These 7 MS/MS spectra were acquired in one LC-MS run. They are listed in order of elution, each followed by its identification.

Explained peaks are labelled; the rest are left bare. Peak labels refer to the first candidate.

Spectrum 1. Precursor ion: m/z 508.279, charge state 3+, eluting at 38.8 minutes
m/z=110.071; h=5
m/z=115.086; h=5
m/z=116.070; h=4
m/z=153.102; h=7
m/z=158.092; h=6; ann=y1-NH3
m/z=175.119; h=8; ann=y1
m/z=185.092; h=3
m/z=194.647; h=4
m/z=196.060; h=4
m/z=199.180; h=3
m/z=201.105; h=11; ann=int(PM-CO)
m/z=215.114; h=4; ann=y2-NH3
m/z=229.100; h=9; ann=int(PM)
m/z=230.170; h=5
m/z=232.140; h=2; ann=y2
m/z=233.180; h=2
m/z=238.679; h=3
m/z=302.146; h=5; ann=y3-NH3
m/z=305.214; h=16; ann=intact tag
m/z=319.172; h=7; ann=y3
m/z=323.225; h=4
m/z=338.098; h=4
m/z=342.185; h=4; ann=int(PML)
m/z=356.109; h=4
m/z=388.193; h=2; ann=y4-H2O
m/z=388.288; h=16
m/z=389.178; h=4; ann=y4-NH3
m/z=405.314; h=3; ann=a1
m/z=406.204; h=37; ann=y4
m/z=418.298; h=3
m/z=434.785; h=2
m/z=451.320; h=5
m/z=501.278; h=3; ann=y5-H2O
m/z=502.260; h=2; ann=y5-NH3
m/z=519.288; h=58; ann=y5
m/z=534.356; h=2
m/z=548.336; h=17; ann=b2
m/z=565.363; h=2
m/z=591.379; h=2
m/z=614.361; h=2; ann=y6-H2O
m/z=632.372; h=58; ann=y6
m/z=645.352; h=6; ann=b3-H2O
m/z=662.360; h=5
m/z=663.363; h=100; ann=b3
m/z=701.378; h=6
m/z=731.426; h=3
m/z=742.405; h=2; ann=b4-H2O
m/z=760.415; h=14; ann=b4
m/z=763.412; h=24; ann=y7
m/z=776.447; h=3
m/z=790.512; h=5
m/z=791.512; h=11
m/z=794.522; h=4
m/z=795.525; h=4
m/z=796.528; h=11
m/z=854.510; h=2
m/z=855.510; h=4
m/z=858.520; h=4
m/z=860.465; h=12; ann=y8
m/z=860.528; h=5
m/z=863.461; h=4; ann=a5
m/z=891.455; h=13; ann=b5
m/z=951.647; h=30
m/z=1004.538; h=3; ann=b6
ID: K(tmtpro)DDPMLLSSGR
ID confidence: strong
Next best: none
Calculated mass: 1521.8146 Da | Precursor neutral mass: 1521.815 Da | Residues whose order the peaks leave open: K1-D2

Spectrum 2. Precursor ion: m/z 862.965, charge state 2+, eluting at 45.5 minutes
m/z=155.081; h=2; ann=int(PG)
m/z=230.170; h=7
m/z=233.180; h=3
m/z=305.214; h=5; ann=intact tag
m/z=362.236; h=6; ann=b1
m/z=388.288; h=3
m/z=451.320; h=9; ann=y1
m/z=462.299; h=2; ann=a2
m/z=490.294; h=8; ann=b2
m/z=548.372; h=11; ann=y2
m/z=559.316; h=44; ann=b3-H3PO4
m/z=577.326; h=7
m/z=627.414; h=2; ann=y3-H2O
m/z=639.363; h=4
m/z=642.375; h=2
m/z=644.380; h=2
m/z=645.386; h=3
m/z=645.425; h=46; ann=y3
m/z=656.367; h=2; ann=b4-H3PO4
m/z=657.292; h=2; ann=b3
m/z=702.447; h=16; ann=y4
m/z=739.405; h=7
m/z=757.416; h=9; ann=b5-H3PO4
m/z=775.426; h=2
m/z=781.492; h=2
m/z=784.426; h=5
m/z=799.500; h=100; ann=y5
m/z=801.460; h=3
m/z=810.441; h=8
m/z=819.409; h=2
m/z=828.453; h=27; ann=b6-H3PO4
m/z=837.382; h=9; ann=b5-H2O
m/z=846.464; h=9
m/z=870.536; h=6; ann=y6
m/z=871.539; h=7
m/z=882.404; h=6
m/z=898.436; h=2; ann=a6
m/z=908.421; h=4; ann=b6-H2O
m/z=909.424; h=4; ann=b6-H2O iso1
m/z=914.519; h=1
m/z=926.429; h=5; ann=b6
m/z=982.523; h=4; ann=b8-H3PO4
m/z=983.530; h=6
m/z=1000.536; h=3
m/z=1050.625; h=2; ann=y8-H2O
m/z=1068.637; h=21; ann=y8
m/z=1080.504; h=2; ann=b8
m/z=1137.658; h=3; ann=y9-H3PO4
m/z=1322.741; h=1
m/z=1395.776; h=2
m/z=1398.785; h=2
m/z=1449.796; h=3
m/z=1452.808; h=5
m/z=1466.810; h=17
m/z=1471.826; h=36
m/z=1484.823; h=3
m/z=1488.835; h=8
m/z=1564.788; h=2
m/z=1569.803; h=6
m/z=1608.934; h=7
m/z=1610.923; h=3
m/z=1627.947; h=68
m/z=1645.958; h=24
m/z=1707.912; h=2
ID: (tmtpro)-GQS(ph)PTAPGPPK(tmtpro)
ID confidence: very strong
Next best: none
Calculated mass: 1723.9155 Da | Precursor neutral mass: 1723.915 Da | Residues whose order the peaks leave open: P4-T5

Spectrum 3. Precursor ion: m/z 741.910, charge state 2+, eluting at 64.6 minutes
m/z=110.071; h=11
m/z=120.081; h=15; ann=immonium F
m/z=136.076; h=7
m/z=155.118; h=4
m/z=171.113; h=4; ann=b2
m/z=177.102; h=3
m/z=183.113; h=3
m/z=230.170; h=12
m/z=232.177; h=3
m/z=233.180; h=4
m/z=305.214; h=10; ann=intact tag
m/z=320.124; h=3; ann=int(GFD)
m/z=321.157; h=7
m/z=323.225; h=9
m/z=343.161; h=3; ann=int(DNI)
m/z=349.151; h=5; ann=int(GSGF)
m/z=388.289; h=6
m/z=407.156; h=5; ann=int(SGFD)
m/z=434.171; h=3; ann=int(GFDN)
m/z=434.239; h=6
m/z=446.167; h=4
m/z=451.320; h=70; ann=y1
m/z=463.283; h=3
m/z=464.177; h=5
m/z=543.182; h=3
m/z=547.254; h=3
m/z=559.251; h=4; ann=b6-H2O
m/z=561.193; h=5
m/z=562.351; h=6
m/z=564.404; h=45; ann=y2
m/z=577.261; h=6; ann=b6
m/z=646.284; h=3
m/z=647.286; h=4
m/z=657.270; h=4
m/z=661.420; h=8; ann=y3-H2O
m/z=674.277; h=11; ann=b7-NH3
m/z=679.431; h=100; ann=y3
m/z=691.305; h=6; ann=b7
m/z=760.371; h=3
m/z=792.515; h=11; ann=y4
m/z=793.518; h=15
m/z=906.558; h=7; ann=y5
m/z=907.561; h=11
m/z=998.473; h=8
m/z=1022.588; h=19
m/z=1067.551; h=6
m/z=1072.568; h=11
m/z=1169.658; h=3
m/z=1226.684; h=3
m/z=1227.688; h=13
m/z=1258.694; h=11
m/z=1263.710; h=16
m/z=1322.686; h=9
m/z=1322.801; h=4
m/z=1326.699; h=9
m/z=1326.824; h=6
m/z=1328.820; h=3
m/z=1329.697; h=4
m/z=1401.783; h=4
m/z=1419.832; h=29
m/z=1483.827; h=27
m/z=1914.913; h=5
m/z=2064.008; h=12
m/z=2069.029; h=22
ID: IGSGFDNIDIK(tmtpro)
ID confidence: very strong
Next best: none
Calculated mass: 1481.8050 Da | Precursor neutral mass: 1481.805 Da | Residues whose order the peaks leave open: I1-G2, S3-D6

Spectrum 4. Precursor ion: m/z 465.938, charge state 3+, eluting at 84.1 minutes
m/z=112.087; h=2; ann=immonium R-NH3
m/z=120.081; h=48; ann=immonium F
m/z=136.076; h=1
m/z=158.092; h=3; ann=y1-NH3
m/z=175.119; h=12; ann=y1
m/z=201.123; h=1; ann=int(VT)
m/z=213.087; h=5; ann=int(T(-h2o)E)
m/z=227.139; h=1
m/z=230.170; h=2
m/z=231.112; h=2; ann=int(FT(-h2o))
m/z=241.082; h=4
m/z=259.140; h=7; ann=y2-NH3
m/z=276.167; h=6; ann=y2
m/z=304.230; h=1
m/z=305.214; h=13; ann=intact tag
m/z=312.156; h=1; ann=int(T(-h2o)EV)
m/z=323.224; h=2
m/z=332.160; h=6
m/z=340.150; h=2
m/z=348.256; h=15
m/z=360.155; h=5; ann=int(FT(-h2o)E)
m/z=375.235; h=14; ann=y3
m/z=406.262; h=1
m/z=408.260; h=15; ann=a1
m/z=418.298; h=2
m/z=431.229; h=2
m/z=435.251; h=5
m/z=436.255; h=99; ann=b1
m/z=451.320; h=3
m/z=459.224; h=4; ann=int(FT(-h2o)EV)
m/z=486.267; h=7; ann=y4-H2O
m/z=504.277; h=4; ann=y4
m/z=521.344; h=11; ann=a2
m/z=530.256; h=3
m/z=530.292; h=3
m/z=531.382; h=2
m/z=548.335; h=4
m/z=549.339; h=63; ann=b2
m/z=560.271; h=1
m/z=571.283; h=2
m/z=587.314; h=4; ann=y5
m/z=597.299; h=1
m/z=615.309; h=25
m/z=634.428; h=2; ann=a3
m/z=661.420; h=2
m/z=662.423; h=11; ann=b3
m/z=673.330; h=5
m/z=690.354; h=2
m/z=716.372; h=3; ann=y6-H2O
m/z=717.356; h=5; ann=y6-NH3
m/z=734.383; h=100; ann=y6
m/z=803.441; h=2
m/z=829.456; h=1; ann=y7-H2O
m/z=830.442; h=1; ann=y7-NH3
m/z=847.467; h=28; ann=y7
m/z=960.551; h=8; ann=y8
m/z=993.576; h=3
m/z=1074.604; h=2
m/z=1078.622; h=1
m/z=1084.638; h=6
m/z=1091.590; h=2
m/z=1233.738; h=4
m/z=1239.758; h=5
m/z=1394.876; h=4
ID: (tmtpro)-MLLFT(-h2o)EVTR
ID confidence: strong
Next best: none
Calculated mass: 1394.7916 Da | Precursor neutral mass: 1394.792 Da | Residues whose order the peaks leave open: none

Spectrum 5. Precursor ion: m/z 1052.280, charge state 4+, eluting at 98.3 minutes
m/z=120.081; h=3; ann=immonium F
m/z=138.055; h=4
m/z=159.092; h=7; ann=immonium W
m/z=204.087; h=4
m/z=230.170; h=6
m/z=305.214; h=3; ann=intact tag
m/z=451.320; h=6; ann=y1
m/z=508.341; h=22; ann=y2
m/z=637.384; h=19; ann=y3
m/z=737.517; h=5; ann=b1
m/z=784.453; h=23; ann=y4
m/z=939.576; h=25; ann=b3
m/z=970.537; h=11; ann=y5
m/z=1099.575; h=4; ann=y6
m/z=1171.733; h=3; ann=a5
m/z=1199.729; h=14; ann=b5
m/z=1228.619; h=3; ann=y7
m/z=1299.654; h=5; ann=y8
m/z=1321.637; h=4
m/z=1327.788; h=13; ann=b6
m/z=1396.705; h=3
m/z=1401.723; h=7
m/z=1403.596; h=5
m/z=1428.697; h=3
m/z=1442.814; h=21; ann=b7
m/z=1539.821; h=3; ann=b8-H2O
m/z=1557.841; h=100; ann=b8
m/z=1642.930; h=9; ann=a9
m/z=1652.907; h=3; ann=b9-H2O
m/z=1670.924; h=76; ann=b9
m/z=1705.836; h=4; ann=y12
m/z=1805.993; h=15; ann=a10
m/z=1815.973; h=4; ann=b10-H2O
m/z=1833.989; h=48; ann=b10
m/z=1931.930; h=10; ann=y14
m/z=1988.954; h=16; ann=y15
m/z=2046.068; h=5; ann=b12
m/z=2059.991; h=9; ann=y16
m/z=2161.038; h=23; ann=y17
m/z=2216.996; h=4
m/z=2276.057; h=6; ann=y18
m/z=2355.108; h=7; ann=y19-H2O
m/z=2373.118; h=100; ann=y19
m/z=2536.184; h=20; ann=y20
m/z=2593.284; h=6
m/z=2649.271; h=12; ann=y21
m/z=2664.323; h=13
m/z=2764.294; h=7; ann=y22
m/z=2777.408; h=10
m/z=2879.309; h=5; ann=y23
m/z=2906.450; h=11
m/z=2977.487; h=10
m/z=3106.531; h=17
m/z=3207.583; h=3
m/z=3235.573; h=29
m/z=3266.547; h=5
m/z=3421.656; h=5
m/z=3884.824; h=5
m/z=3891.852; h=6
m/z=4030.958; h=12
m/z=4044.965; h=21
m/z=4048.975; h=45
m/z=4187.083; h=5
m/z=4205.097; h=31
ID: (tmtpro)-K(tmtpro)SDLFQDDLYPDTAGPEAALEAEEWFEGK(tmtpro) and a sodium ion in place of a proton (+21.982 Da), position not fixed by the fragments
ID confidence: strong
Next best: none
Precursor neutral mass: 4205.091 Da

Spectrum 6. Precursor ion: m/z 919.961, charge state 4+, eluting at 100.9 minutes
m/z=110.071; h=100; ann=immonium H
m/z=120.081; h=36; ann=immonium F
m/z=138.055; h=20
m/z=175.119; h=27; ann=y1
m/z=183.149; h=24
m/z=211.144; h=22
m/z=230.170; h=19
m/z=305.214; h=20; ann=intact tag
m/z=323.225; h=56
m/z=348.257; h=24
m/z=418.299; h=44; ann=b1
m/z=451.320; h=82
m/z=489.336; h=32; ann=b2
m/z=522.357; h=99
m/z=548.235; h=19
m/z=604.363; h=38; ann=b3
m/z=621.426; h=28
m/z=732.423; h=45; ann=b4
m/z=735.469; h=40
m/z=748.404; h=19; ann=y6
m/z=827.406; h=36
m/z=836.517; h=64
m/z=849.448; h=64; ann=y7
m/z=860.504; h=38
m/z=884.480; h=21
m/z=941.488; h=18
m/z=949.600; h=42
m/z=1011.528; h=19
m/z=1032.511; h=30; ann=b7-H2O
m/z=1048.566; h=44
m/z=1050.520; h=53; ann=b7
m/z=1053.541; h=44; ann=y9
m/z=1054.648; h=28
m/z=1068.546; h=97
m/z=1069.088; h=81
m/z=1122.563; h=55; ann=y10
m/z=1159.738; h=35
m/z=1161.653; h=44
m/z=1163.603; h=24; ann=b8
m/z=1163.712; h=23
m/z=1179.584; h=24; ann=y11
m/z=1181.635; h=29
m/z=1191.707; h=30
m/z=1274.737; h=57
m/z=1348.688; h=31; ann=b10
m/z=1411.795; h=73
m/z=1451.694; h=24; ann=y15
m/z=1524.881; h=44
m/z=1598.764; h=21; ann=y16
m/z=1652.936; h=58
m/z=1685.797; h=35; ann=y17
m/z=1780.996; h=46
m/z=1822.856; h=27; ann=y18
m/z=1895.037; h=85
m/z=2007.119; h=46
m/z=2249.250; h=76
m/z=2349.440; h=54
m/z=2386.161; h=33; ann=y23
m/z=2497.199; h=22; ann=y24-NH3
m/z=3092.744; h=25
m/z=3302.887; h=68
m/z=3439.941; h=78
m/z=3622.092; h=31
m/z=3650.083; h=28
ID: (tmtpro)-LADQC(cam)TGLQGFLVFHSFGGGTGS(-h2o)GFTSLLMER
ID confidence: strong
Next best: none
Calculated mass: 3675.8139 Da | Precursor neutral mass: 3675.815 Da | Residues whose order the peaks leave open: C5-G7, F11-F14, G18-T21, G24-F25, S27-E31

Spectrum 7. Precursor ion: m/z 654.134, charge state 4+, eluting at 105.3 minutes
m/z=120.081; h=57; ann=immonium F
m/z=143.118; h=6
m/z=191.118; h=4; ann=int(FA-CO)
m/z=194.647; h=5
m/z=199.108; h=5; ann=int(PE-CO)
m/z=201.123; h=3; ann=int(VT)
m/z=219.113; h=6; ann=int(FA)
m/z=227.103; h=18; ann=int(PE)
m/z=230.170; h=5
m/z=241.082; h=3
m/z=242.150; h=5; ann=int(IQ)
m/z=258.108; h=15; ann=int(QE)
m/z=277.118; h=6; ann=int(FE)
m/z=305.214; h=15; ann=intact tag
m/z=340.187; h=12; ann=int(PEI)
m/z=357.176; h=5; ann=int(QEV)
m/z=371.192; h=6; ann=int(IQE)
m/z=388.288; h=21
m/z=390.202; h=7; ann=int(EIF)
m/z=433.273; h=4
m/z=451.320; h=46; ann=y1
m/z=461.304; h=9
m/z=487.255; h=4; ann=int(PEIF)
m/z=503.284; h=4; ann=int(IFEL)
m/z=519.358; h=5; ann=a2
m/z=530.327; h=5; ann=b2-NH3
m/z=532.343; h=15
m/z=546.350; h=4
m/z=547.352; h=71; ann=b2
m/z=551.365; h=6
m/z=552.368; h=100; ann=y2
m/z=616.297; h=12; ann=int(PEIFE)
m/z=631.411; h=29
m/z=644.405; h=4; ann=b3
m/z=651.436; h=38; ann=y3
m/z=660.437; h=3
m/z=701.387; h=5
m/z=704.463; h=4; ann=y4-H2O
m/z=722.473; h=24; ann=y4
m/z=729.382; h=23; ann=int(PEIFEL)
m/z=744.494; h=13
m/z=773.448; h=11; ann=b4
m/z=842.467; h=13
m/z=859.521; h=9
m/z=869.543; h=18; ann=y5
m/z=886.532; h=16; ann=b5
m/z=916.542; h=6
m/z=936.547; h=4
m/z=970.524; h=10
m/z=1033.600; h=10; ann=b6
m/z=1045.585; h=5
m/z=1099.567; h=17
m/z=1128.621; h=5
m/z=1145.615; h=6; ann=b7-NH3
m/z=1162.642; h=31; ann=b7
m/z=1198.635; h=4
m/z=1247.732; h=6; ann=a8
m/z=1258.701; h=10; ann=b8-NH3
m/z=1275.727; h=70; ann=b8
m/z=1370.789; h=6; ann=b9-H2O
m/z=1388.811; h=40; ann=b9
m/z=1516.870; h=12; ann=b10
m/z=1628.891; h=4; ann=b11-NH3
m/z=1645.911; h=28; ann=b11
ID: NK(tmtpro)PEIFELIQEVFAVTK(tmtpro)
ID confidence: very strong
Next best: none
Calculated mass: 2612.5075 Da | Precursor neutral mass: 2612.507 Da | Residues whose order the peaks leave open: N1-K2

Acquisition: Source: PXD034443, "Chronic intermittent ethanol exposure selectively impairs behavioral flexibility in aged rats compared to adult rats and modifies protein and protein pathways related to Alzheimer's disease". Sample organism: Rattus norvegicus. Recorded for this sample: material: hippocampus; time: young adult (8 weeks old at start); tmt mix: ethanol gavage and water gavage rats; fraction: 18. Enzymatic digestion was performed using trypsin. Instrument used: Q Exactive HF.